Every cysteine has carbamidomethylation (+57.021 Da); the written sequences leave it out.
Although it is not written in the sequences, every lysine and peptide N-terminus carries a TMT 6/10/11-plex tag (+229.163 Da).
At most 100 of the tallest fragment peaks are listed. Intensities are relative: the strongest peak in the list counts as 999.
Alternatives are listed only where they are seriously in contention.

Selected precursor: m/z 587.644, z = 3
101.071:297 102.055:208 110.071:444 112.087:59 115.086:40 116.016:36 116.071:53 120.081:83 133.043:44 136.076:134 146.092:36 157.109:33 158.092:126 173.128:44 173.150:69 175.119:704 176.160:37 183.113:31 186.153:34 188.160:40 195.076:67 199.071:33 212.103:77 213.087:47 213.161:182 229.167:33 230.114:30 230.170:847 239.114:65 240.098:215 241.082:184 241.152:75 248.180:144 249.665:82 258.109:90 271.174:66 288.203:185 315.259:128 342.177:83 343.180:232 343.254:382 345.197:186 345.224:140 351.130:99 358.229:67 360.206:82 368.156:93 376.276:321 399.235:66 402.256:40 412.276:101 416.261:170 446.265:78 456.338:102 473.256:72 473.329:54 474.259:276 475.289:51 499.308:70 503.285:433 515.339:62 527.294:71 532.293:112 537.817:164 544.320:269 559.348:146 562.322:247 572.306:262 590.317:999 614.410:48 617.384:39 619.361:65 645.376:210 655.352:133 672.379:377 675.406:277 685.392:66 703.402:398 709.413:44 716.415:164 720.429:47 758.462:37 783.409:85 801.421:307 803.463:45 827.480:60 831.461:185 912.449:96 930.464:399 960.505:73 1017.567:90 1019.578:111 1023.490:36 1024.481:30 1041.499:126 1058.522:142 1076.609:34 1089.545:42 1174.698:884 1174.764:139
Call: ICSLQEEQQQLR - 99%
Formula: C70[13C]4H126N21[15N]O25S
Cleavages seen: 11 of 11
From protein: RUN and FYVE domain-containing protein 1 (RUFY1, Q96T51)
Position in protein: 350-361
Protein's organism: Homo sapiens
Fragment matches:
  101.071 imm Q
  102.055 imm E
  112.087 imm R-NH3
  133.043 imm C(cam)
  157.109 y1-H2O
  158.092 y1-NH3
  175.119 y1
  230.114 QE-CO internal
  230.170 whole tag
  240.098 QE-H2O internal
  258.109 QE internal
  271.174 y2-NH3
  288.203 y2
  315.259 a1
  343.254 b1
  399.235 y3-NH3
  416.261 y3
  475.289 a2
  503.285 b2
  527.294 y4-NH3
  544.320 y4
  562.322 a3
  572.306 b3-H2O
  590.317 b3
  655.352 y5-NH3
  672.379 y5
  675.406 a4
  685.392 b4-H2O
  703.402 b4
  783.409 y6-H2O
  801.421 y6
  803.463 a5
  831.461 b5
  912.449 y7-H2O
  930.464 y7
  960.505 b6
  1041.499 y8-NH3
  1058.522 y8
  1089.545 b7

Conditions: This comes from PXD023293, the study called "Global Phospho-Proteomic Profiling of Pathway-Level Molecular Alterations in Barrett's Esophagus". Species of origin: Homo sapiens. Conditions of this sample: material: esophageal biopsy; multiplexed: Barrett's esophagus, paired adjacent normal and non-Barrett's control biopsies. enzyme=trypsin. MS/MS acquired on Q Exactive HF-X. These are deconvoluted peaks, so an ion of higher charge, the precursor included, can appear at its 1+ m/z.